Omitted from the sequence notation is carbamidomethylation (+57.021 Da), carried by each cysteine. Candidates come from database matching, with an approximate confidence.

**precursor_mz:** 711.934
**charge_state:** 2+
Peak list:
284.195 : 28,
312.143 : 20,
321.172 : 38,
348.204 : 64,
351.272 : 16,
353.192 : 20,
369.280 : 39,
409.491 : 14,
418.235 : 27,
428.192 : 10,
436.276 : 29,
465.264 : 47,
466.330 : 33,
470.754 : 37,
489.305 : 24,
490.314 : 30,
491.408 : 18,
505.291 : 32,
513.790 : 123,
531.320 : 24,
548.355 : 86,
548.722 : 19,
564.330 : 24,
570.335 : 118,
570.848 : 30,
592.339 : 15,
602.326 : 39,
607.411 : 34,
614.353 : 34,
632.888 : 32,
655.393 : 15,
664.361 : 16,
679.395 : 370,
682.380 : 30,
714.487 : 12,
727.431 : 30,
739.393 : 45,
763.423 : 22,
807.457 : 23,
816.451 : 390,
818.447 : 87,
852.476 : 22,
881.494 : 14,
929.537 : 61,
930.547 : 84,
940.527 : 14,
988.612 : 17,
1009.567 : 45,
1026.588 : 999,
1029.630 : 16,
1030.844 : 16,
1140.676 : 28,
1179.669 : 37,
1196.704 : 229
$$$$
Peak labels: b3+ 284.195, int PIH 348.204, y7++ 465.264, y8-NH3++ 505.291, y8++ 513.790, y4-NH3+ 531.320, y4+ 548.355, y9++ 570.335, b6+ 607.411, y11++ 655.393, y5+ 679.395, int PIHMLF 739.393, y6+ 816.451, y7+ 929.537, b9+ 988.612, y8-NH3+ 1009.567, y8+ 1026.588, y10-NH3+ 1179.669, y10+ 1196.704
Assignment: LIGLPIHMLFLR (99%)
Modifications: none
Chemical formula: C69H115N17O13S
Calculated mass: 1421.8581 Da
Matched intensity: 74%
Backbone bonds with an ion: 9 of 11
Protein match: Uncharacterized protein (2310061I04Rik, Q3UM69)
Protein positions: 256-267
Organism: Mus musculus
Neutral mass: 1421.853 Da

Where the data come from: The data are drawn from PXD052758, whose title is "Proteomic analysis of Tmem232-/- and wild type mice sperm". Organism of origin: Mus musculus. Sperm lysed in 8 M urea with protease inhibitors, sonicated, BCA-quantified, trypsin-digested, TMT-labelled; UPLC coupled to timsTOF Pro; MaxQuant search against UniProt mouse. Sample conditions: material: sperm from caudal epididymis; time: 8 weeks old; multiplexed genotypes: Tmem232 knockout and wild type. For digestion, trypsin was used. Spectra were acquired on timsTOF Pro. Peaks come from MaxQuant's processed lists, in which most multiply charged fragments are given as 1+.